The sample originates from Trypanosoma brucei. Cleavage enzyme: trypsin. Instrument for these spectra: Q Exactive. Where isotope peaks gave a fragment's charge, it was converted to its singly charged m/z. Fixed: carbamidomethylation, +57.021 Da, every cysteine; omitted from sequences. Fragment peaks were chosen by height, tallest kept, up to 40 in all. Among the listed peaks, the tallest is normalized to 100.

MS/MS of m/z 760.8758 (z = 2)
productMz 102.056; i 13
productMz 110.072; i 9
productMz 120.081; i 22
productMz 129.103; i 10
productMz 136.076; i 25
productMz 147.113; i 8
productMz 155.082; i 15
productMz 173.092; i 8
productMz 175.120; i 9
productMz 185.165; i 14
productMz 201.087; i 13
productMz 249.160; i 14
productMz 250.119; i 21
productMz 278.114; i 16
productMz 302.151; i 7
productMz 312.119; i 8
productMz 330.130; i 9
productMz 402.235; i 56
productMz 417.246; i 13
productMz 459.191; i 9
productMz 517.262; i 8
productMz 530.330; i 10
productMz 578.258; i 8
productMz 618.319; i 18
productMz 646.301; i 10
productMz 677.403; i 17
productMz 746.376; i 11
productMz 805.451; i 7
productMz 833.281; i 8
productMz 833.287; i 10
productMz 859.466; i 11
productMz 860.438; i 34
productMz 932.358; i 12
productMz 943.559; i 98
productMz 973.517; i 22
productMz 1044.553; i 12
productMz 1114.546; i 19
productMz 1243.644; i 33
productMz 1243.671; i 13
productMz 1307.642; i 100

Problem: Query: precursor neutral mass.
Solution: It is 1519.737 Da, since (m/z − 1.00728) × 2 gives that value.

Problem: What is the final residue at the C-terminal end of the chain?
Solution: Lysine (K)

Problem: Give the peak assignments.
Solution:
147.113 y1 +K
402.235 y4 +PSA
517.262 y5 +D
646.301 y6 +E
860.438 y8 +TL
973.517 y9 +L
1044.553 y10 +A
201.087 b2 +EA
330.130 b3 +E
129.103 y1-H2O
312.119 b3-H2O
459.191 b4-H2O
102.056 a1
173.092 a2
120.081 F immonium

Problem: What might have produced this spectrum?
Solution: EAEFALTLEDPSAK [firm]

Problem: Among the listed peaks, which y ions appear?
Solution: y1, y4, y5, y6, y8, y9 and y10.

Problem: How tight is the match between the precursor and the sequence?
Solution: The calculated value is m/z 760.8776, and the resulting error is -2.3 ppm.

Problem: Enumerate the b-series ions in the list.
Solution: b2 and b3.